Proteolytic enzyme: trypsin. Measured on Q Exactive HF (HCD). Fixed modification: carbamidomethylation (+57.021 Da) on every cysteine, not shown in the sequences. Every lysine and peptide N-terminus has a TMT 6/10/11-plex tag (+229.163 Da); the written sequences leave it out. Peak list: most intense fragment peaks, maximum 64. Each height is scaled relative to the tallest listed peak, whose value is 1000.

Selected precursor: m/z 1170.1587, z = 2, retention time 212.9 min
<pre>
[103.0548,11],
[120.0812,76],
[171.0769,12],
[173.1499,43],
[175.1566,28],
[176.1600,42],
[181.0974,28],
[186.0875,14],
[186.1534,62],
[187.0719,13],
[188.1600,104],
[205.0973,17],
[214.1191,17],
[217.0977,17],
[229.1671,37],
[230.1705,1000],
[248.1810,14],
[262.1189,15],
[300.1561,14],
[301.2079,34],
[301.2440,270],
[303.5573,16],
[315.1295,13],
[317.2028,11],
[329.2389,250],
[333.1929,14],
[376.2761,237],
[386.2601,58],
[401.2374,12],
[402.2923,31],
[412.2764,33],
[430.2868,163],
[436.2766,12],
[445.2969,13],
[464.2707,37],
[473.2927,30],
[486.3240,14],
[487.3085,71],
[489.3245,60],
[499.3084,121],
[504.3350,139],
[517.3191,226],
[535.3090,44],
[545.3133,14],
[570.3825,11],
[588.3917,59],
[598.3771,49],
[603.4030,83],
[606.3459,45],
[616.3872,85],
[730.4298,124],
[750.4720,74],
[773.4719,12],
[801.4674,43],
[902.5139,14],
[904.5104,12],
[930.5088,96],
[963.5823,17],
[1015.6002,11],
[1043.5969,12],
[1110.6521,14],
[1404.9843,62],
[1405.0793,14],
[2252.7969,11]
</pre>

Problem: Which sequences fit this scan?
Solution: VTSVNAELGEFGGVFVQK - 99%

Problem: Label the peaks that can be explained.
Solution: 120.0812 = imm F, 186.0875 = internal-NA, 187.0719 = internal-GE, 205.0973 = internal-FG, 214.1191 = internal-VN, 230.1705 = whole tag, 262.1189 = internal-FGG, 300.1561 = internal-ELG, 301.2440 = a1, 315.1295 = internal-NAE, 329.2389 = b1, 376.2761 = y1, 402.2923 = a2, 412.2764 = b2-H2O, 430.2868 = b2, 486.3240 = y2-H2O, 487.3085 = y2-NH3, 489.3245 = a3, 499.3084 = b3-H2O, 504.3350 = y2, 517.3191 = b3, 588.3917 = a4, 598.3771 = b4-H2O, 603.4030 = y3, 616.3872 = b4, 730.4298 = b5, 750.4720 = y4, 773.4719 = a6, 801.4674 = b6, 902.5139 = a7, 930.5088 = b7, 963.5823 = y7, 1015.6002 = a8, 1043.5969 = b8, 1110.6521 = y8